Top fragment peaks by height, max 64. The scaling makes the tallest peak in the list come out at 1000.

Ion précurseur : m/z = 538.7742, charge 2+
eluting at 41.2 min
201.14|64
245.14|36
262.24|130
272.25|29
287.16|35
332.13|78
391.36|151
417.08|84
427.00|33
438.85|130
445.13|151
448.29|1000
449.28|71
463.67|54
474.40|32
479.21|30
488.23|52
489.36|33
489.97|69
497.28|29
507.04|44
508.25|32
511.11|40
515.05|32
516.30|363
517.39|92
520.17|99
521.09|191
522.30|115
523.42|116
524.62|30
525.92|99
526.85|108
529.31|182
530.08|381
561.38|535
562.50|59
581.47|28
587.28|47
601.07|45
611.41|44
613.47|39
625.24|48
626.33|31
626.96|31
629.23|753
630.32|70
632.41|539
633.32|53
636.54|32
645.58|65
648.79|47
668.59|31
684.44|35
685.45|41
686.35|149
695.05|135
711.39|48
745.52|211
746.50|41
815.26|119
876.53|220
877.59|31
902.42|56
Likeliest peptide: AEMLAIGESR - 99%
PTMs: none | Molecular formula: C44H77N13O16S | Calculated mass: 1075.5332 Da | Intensity explained: 69% | Bonds covered: 8 of 9 | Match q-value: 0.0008 | Order taken from the database: A1-E2
Peak identities:
201.14|64 "b2"
245.14|36 "y2-NH3"
262.24|130 "y2"
272.25|29 "?"
287.16|35 "?"
332.13|78 "b3"
391.36|151 "y3"
417.08|84 "?"
427.00|33 "?"
438.85|130 "y8++"
445.13|151 "b4"
448.29|1000 "y4"
449.28|71 "y4 M+1"
463.67|54 "?"
474.40|32 "?"
479.21|30 "?"
488.23|52 "?"
489.36|33 "?"
489.97|69 "?"
497.28|29 "?"
507.04|44 "?"
508.25|32 "?"
511.11|40 "?"
515.05|32 "?"
516.30|363 "b5"
517.39|92 "b5 M+1"
520.17|99 "?"
521.09|191 "?"
522.30|115 "?"
523.42|116 "?"
524.62|30 "?"
525.92|99 "?"
526.85|108 "?"
529.31|182 "?"
530.08|381 "prec-H2O++"
561.38|535 "y5"
562.50|59 "y5 M+1"
581.47|28 "?"
587.28|47 "?"
601.07|45 "?"
611.41|44 "b6-H2O"
613.47|39 "?"
625.24|48 "?"
626.33|31 "?"
626.96|31 "?"
629.23|753 "b6"
630.32|70 "b6 M+1"
632.41|539 "y6"
633.32|53 "y6 M+1"
636.54|32 "?"
645.58|65 "?"
648.79|47 "?"
668.59|31 "?"
684.44|35 "?"
685.45|41 "?"
686.35|149 "b7"
695.05|135 "?"
711.39|48 "?"
745.52|211 "y7"
746.50|41 "y7 M+1"
815.26|119 "?"
876.53|220 "y8"
877.59|31 "y8 M+1"
902.42|56 "b9"

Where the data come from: Sample species: Magallana gigas. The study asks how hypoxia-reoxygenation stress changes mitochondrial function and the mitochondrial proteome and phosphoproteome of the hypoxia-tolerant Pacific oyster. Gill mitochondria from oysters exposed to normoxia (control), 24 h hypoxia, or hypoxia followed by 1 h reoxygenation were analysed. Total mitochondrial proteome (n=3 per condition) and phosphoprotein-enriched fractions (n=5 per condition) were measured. Conditions of this sample: material: gill mitochondria. The digesting enzyme was trypsin. Spectra were acquired by CID fragmentation. Fragment masses are of low resolution, good to about 0.5 m/z.